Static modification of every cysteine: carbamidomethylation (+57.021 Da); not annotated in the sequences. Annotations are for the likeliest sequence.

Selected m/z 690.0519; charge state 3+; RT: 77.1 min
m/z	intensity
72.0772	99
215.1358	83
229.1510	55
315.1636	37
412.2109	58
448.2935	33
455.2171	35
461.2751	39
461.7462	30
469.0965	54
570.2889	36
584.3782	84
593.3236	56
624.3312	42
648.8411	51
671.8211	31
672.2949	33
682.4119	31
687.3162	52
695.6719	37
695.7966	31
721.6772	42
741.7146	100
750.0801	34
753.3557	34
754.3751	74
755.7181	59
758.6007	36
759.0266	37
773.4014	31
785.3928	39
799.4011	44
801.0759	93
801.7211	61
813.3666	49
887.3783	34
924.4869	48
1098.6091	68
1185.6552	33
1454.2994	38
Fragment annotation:
* 1098.6091 = y10
* 1185.6552 = y11 +S
* 593.3236 = y11++
* 215.1358 = a2
ID: ELDLISIVSPNATINVIEK
Confidence in the match: 0.60

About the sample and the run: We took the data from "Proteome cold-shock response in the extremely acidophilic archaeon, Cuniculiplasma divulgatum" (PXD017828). Sample origin: Cuniculiplasma divulgatum. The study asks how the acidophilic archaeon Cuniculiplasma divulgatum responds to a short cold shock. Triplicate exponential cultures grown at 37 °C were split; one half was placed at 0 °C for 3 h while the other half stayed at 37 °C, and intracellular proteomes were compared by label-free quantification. Sample conditions: strain: S5 (JCM 30642T); material: cells; medium: modified DSMZ medium 88. Enzyme used for proteolysis: trypsin.